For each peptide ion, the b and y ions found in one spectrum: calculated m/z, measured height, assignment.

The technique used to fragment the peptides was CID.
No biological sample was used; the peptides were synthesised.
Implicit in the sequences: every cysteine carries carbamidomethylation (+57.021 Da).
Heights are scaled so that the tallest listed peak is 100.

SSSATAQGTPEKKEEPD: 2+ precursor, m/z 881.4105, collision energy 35
333.140, 1 [b4]
360.140, 1 [y3]
434.188, 2 [b5]
486.238, 1 [y8++]
489.183, 1 [y4]
505.225, 3 [b6]
565.272, 1 [y10++]
573.275, 1 [b12++]
617.278, 13 [y5]
629.302, 2 [y11++]
633.284, 6 [b7]
637.323, 1 [b13++]
664.820, 5 [y12++]
690.305, 3 [b8]
701.844, 10 [b14++]
715.344, 8 [y13++]
745.373, 21 [y6]
750.862, 5 [y14++]
766.365, 100 [b15++]
791.353, 8 [b9]
794.378, 13 [y15++]
814.892, 12 [b16++]
837.894, 5 [y16++]
888.406, 1 [b10]
971.468, 45 [y8]
1017.448, 5 [b11]
1072.516, 7 [y9]
1129.537, 25 [y10]
1145.543, 3 [b12]
1257.596, 3 [y11]
1273.638, 11 [b13]
1328.633, 6 [y12]
1402.681, 10 [b14]
1429.681, 3 [y13]
1531.724, 37 [b15]

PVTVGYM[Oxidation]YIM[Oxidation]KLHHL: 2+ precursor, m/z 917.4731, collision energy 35
269.161, 11 [y2]
298.176, 4 [b3]
397.245, 4 [b4]
406.220, 16 [y3]
454.263, 4 [y7++]
454.266, 4 [b5]
519.304, 5 [y4]
609.312, 1 [y9++]
617.329, 4 [b6]
647.399, 15 [y5]
658.325, 27 [b11++]
719.354, 9 [y11++]
764.365, 4 [b7]
783.396, 25 [b13++]
794.434, 16 [y6]
819.413, 67 [y13++]
851.926, 100 [b14++]
868.947, 5 [y14++]
907.518, 15 [y7]
927.428, 1 [b8]
1040.512, 6 [b9]
1070.582, 14 [y8]
1187.547, 5 [b10]
1217.617, 10 [y9]
1315.642, 7 [b11]
1380.680, 7 [y10]
1428.727, 24 [b12]
1437.702, 20 [y11]
1536.770, 3 [y12]
1565.786, 37 [b13]
1637.818, 2 [y13]
1736.886, 1 [y14]

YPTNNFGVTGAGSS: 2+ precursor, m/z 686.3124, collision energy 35
250.103, 4 [y3]
261.123, 1 [b2]
321.140, 2 [y4]
362.171, 2 [b3]
378.162, 15 [y5]
476.214, 2 [b4]
479.210, 84 [y6]
578.278, 7 [y7]
590.257, 38 [b5]
635.299, 28 [y8]
737.325, 28 [b6]
782.368, 12 [y9]
794.347, 6 [b7]
893.415, 100 [b8]
896.411, 2 [y10]
994.463, 33 [b9]
1010.454, 2 [y11]
1051.484, 9 [b10]
1111.501, 1 [y12]
1122.521, 45 [b11]
1179.543, 25 [b12]
1208.554, 1 [y13]
1266.575, 1 [b13]

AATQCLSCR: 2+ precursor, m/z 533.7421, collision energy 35
175.119, 5 [y1]
244.129, 6 [b3]
268.136, 1 [y4++]
335.150, 19 [y2]
348.152, 1 [y5++]
372.188, 5 [b4]
412.181, 13 [y6++]
422.182, 50 [y3]
462.705, 100 [y7++]
498.223, 6 [y8++]
532.218, 1 [b5]
645.302, 18 [b6]
695.296, 52 [y5]
732.334, 6 [b7]
823.355, 15 [y6]
892.365, 4 [b8]
924.403, 8 [y7]
995.440, 1 [y8]

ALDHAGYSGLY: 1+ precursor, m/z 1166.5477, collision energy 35
352.187, 1 [y3]
437.214, 4 [b4]
439.219, 1 [y4]
508.251, 18 [b5]
565.273, 8 [b6]
602.282, 1 [y5]
659.304, 1 [y6]
728.336, 35 [b7]
730.341, 3 [y7]
815.368, 19 [b8]
867.400, 21 [y8]
872.390, 21 [b9]
982.427, 9 [y9]
985.474, 100 [b10]
1095.510, 1 [y10]

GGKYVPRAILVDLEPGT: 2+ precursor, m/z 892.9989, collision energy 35
274.140, 20 [y3]
403.182, 2 [y4]
406.208, 3 [b4]
415.238, 1 [b8++]
505.277, 8 [b5]
516.266, 2 [y5]
528.322, 1 [b10++]
577.856, 5 [b11++]
592.338, 1 [y11++]
602.330, 1 [b6]
631.293, 3 [y6]
635.369, 9 [b12++]
690.398, 1 [y13++]
691.911, 10 [b13++]
730.362, 2 [y7]
756.433, 100 [b14++]
758.431, 3 [b7]
771.930, 1 [y14++]
804.959, 8 [b15++]
829.468, 2 [b8]
833.470, 16 [b16++]
835.977, 2 [y15++]
843.446, 3 [y8]
864.488, 2 [y16++]
942.552, 12 [b9]
956.530, 1 [y9]
1027.567, 2 [y10]
1055.636, 10 [b10]
1154.704, 36 [b11]
1183.668, 1 [y11]
1269.731, 20 [b12]
1280.721, 15 [y12]
1379.789, 3 [y13]
1382.815, 11 [b13]
1511.858, 82 [b14]
1542.853, 2 [y14]

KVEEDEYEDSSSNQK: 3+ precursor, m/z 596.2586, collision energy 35
195.111, 1 [y3++]
228.171, 2 [b2]
238.627, 1 [y4++]
275.171, 7 [y2]
282.143, 4 [y5++]
325.659, 6 [y6++]
357.213, 9 [b3]
365.666, 2 [b6++]
383.172, 15 [y7++]
389.214, 36 [y3]
447.694, 25 [y8++]
476.246, 74 [y4]
486.256, 10 [b4]
511.719, 100 [b8++]
529.225, 14 [y9++]
563.278, 78 [y5]
569.233, 85 [b9++]
601.283, 5 [b5]
612.749, 88 [b10++]
650.310, 43 [y6]
651.260, 7 [y11++]
656.265, 32 [b11++]
699.781, 20 [b12++]
715.781, 3 [y12++]
730.325, 72 [b6]
756.802, 20 [b13++]
765.337, 84 [y7]
780.303, 4 [y13++]
820.832, 44 [b14++]
829.837, 4 [y14++]
893.389, 57 [b7]
894.380, 48 [y8]
1022.431, 29 [b8]
1057.443, 2 [y9]
1137.458, 11 [b9]
1224.490, 1 [b10]